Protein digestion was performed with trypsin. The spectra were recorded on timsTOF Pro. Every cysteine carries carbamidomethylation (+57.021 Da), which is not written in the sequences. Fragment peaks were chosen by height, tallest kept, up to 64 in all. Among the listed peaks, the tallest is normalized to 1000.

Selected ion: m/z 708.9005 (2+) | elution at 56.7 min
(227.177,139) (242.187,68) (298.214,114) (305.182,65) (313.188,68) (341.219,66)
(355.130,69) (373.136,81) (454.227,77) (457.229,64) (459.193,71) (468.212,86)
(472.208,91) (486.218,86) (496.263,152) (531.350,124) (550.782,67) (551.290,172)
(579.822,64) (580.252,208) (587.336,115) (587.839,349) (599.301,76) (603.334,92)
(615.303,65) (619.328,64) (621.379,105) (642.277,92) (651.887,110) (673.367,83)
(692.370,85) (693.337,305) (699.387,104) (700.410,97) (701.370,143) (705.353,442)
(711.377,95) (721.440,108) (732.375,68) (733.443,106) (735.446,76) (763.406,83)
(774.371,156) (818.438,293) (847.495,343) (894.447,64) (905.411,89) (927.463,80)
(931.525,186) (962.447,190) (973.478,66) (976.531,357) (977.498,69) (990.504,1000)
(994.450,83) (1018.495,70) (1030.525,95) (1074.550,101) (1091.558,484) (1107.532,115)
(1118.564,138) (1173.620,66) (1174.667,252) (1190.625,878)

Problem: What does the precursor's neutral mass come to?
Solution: 1415.786 Da, found by subtracting 1.00728 from the m/z and multiplying the difference by 2.

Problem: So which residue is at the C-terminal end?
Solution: Lysine [K].

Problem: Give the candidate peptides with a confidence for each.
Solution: LIVDENTTLLSAK (prob. 99%)

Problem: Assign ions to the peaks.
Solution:
* 227.177 = b2
* 305.182 = y3
* 457.229 = internal IVDE
* 531.350 = y5
* 733.443 = y7
* 847.495 = y8
* 976.531 = y9
* 1091.558 = y10
* 1190.625 = y11